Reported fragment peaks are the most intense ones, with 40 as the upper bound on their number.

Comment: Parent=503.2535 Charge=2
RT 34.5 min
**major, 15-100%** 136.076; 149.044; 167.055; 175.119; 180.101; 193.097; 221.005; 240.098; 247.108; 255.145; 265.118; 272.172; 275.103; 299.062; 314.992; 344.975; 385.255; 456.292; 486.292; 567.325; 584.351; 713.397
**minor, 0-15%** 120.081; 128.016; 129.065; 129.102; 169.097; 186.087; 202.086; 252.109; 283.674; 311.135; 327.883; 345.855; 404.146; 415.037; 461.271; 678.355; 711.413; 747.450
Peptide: EYEQAIPR
Match probability: 99%
Runners-up: -
Theoretical neutral mass: 1004.4927 Da
Precursor error: -0.3 ppm
Intensity explained: 48%
Cleavages seen: 6 of 7
Source protein: NOTCH2 protein (PTSG_01986, F2TZJ3)
Position in protein: 412-419
Taxon: Salpingoeca rosetta
Precursor neutral mass: 1004.492 Da
Fragment assignments: {"175.119": "y1", "272.172": "y2", "385.255": "y3", "456.292": "y4", "584.351": "y5", "713.397": "y6", "255.145": "y2-NH3", "567.325": "y5-NH3", "275.103": "b2-H2O", "404.146": "b3-H2O", "265.118": "a2", "136.076": "imm Y"}

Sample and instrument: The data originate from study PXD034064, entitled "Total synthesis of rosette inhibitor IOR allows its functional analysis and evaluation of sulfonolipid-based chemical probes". Cleavage enzyme: trypsin.